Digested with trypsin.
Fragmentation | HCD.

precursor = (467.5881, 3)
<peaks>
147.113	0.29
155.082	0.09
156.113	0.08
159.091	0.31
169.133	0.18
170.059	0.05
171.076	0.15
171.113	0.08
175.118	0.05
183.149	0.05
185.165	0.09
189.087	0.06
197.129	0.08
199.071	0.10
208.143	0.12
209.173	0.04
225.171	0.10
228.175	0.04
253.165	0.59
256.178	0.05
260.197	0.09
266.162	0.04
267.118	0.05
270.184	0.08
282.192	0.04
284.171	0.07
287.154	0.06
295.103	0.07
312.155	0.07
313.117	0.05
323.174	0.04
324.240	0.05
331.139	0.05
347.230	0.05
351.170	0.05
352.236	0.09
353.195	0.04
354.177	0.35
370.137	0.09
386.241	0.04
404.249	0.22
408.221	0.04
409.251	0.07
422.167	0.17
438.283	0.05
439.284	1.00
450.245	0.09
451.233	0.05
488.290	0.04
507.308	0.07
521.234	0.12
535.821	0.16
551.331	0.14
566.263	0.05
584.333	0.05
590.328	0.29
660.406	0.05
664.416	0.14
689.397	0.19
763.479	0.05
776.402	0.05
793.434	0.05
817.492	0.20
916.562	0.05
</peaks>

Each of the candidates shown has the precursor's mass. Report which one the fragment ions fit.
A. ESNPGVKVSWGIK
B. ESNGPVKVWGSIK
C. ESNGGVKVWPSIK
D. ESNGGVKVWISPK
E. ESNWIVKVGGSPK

B. b and y ions matched in the spectrum: 8 for A, 11 for B, 5 for C, 3 for D and 3 for E.

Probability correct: 0.99
Marked peaks:
  159.091 Imm-W
  147.113 y1
  590.328 y5
  404.249 y4
  817.492 y7
  689.397 y6
  535.821 y10++
  199.071 b2-H2O
  370.137 b4-H2O
  260.197 y2
  507.308 y9++
  409.251 y7++
  189.087 a2
  287.154 y5-NH3++
  347.230 y3
  331.139 int WGS
  566.263 b6-H2O
  313.117 b3-H2O
  916.562 y8
  584.333 y11-NH3++
  386.241 y4-H2O